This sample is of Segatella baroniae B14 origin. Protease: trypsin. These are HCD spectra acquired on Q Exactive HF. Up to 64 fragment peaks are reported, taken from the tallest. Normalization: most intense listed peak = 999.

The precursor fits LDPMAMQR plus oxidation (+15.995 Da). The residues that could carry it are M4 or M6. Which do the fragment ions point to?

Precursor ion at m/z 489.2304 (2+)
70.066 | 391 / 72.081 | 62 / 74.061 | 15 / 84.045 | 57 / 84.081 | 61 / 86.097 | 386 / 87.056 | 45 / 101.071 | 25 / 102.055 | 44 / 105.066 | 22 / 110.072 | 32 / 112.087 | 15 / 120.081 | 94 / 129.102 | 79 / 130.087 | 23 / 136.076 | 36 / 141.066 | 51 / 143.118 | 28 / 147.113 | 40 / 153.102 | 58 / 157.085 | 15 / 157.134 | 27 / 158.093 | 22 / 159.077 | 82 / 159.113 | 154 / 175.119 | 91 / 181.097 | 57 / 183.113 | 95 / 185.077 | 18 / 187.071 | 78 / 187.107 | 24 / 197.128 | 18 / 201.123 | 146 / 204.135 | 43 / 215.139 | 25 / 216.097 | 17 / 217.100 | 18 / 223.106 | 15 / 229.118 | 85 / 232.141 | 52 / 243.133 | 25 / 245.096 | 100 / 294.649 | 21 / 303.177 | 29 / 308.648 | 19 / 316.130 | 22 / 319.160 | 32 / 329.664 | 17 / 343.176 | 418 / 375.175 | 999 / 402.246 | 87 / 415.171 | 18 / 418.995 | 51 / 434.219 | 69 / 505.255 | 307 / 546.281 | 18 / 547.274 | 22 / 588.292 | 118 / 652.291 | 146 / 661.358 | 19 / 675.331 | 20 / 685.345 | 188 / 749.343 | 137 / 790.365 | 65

The site turns out to be M4: LDPM[Oxidation]AMQR. Modification at M4 explains y3 at 434.219 and y4 at 505.255; modification at M6 does not.

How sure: 0.99
Peak identities:
70.07  Imm-P
84.05  Imm-Q-NH3
86.10  Imm-L/I
101.07  Imm-Q
112.09  Imm-R-NH3
158.09  y1-NH3
175.12  y1
201.12  a2
217.10  int(PM[Oxidation]-CO)
229.12  b2
245.10  int(PM[Oxidation])
303.18  y2
316.13  int(PM[Oxidation]A)
343.18  y6-CH4SO 2+
375.18  y6 2+
434.22  y3
505.26  y4
588.29  y5-CH4SO
652.29  y5
685.35  y6-CH4SO
749.34  y6